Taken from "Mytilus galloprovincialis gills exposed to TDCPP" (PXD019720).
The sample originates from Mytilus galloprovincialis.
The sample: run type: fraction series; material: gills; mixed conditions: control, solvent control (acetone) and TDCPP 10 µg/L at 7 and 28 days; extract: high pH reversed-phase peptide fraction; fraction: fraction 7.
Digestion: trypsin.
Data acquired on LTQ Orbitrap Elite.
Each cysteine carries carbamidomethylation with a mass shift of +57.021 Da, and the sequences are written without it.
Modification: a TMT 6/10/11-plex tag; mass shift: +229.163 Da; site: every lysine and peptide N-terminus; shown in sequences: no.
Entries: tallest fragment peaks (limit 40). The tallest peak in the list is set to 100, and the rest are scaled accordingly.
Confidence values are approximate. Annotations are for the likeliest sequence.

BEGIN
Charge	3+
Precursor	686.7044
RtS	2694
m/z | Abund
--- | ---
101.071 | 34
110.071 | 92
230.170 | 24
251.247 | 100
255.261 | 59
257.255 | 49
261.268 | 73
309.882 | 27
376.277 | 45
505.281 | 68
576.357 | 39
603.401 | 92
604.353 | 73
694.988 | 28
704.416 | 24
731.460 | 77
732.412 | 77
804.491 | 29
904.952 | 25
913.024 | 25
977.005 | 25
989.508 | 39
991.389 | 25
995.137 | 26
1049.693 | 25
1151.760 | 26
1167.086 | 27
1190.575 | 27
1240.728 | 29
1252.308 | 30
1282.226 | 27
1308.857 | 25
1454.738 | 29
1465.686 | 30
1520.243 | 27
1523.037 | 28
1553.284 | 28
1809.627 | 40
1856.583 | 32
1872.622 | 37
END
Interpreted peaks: imm Q (101.071); imm H (110.071); cleaved tag (230.170); y1 (376.277); b3 (505.281); a4 (576.357); y3 (603.401); b4 (604.353); a5 (704.416); y4 (731.460); b5 (732.412); b7 (989.508); b10 (1190.575); y11 (1454.738)
Top candidate: SSTVQQEGSGHQNIK 99%
Calculated monoisotopic mass: 2057.0907 Da
Explained intensity: 45%
Cleavages seen: 8 of 14
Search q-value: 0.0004
Neutral mass: 2057.091 Da
Residues the ladder does not order: S1-T3, Q6-E7, G8-G10, N13-I14